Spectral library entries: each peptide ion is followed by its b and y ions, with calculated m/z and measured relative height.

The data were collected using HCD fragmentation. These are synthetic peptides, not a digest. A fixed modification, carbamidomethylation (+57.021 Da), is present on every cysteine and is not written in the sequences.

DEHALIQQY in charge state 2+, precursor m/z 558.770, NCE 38
182.081 28 y_1
310.140 3 y_2
382.136 48 b_3
453.173 100 b_4
566.257 81 b_5
679.341 21 b_6
807.400 4 b_7

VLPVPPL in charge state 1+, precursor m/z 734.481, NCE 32
213.160 5 b_2
229.155 14 y_2
310.213 11 b_3
326.207 100 y_3
409.281 2 b_4
425.276 5 y_4
522.329 2 y_5

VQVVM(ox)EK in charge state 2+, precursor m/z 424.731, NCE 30
147.113 28 y_1
228.134 66 b_2
261.633 5 y_4²⁺
276.155 12 y_2
327.203 6 b_3
375.197 4 y_6²⁺
423.191 41 y_3
522.259 41 y_4
621.328 100 y_5
749.386 16 y_6

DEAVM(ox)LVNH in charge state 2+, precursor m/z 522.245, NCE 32
156.077 23 y_1
245.077 100 b_2
270.120 44 y_2
315.157 5 y_5²⁺
316.114 52 b_3
364.692 7 y_6²⁺
369.188 19 y_3
400.210 2 y_7²⁺
415.182 5 b_4
482.272 22 y_4
562.218 2 b_5
629.308 48 y_5
728.376 18 y_6
799.413 17 y_7

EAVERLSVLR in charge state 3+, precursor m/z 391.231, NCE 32
175.119 32 y_1
201.087 2 b_2
288.203 16 y_2
372.248 37 y_6²⁺
387.271 15 y_3
436.769 100 y_7²⁺
474.303 27 y_4
486.303 71 y_8²⁺
521.822 18 y_9²⁺
587.388 17 y_5